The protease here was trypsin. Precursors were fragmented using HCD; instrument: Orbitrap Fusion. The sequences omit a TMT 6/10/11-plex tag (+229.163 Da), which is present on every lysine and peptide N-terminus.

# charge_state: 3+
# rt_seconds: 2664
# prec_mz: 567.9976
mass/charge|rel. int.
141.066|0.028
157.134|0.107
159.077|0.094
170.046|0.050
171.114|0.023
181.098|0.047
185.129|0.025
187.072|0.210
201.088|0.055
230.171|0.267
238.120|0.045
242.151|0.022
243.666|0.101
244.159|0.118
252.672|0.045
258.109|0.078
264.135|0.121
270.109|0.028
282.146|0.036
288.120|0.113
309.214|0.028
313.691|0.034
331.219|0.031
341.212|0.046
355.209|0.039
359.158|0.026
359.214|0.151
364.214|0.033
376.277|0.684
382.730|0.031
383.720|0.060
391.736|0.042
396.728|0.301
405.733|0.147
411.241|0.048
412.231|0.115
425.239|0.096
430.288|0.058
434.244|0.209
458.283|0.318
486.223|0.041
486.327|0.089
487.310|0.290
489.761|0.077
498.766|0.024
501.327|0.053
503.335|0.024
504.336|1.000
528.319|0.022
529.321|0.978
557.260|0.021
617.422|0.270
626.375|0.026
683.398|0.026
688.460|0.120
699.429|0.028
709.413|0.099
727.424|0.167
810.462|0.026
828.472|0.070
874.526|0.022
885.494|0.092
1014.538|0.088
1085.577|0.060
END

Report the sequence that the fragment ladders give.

The precursor ion (m/z 567.9976, charge 3+) has a neutral mass of 1700.971 Da.

From the C-terminus, the y series, with water plus one proton (19.018) as its origin:
y1 376.277: +357.259 = K(+229.16)
y2 504.336: +128.059 = Q
y3 617.422: +113.086 = L/I
y4 688.460: +71.038 = A
y? 874.526: +186.066 = a gap that fits W, or A + D, or E + G (order open)
Taking the last y ion from MH+ leaves 827.45 = unidentified residues

b series read N-terminus first; origin at a proton (1.007):
b1 359.214: +358.207 = E with the terminal +229.16
b2 458.283: +99.069 = V
b3 529.321: +71.038 = A
b4 626.375: +97.054 = P
b5 727.424: +101.049 = T
b6 828.472: +101.048 = T
b7 885.494: +57.022 = G
b8 1014.538: +129.044 = E
b9 1085.577: +71.039 = A
From the last b ion to the whole peptide (MH+, less water): 598.39 = unidentified residues

Calculated mass 1700.971 Da; matched peptide EVAPTTGEAIQK. The mass differences alone cannot distinguish L from I.

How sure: 99%
Interpreted peaks:
mz,ion
141.066,internal-TG-H2O
157.134,internal-AI-CO
159.077,internal-TG
171.114,internal-VA
185.129,internal-AI
187.072,internal-GE
201.088,internal-EA
230.171,cleaved tag
242.151,internal-IQ
244.159,y2-NH3^2
252.672,y2^2
258.109,internal-GEA
270.109,internal-TGE-H2O
288.120,internal-TGE
309.214,y3^2
331.219,a1
359.158,internal-TGEA
359.214,b1
376.277,y1
430.288,a2
458.283,b2
486.223,internal-PTTGE
486.327,y2-H2O
487.310,y2-NH3
501.327,a3
504.336,y2
529.321,b3
557.260,internal-PTTGEA
617.422,y3
626.375,b4
688.460,y4
699.429,a5
709.413,b5-H2O
727.424,b5
810.462,b6-H2O
828.472,b6
874.526,y6
885.494,b7
1014.538,b8
1085.577,b9